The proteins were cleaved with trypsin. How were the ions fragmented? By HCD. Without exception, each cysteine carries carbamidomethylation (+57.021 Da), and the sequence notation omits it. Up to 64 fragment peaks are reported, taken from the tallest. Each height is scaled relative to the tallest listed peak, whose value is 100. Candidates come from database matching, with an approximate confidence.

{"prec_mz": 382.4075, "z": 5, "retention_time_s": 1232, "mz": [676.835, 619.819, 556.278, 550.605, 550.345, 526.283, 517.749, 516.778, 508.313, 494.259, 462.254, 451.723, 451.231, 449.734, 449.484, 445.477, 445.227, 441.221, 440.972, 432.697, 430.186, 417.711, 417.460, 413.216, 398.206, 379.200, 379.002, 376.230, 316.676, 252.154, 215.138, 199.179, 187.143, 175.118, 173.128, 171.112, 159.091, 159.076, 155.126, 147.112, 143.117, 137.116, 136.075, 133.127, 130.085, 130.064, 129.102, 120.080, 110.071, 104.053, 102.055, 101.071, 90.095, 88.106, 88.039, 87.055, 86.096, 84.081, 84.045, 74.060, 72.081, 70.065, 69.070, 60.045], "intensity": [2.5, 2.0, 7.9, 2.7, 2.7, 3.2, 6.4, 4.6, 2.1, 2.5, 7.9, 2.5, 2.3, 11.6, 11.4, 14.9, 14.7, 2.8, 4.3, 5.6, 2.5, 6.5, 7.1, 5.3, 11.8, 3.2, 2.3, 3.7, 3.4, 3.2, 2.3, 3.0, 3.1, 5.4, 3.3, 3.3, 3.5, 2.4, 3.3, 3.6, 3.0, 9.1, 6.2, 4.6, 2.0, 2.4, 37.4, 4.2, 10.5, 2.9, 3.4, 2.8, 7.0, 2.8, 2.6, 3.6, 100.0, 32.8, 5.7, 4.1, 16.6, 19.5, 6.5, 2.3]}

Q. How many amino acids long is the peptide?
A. Its length is 15 residues.

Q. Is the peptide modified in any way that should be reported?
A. No.

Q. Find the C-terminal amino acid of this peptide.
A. Arginine, written R.

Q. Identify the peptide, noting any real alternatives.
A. IKGEKDWQKYETARR
Estimated probability: 99%

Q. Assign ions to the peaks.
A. immonium T = 74.060, immonium E-H2O = 84.045, immonium K-NH3 = 84.081, immonium L/I = 86.096, immonium D = 88.039, immonium Q = 101.071, immonium E = 102.055, immonium Y = 136.075, immonium W = 159.091, y1 = 175.118, y4++ = 252.154, y5++ = 316.676, p-NH3^5 = 379.002, p-NH3^5 13C = 379.200, y6++ = 398.206, y9+++ = 413.216, y7++ = 462.254, y11+++ = 494.259, y8++ = 526.283, y13+++ = 556.278, y10++ = 676.835

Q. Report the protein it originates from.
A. DNA topoisomerase 1 (TOP1, P11387), residues 435 to 449.

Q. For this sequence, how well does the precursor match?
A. Taking 382.4075 as the calculated m/z, the error equals -0.1 ppm.

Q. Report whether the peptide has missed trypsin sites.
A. 4 altogether: after K2, K5, K9 and R14.

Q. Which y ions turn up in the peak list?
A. y1, y4, y5, y6, y7, y8, y9, y10, y11 and y13.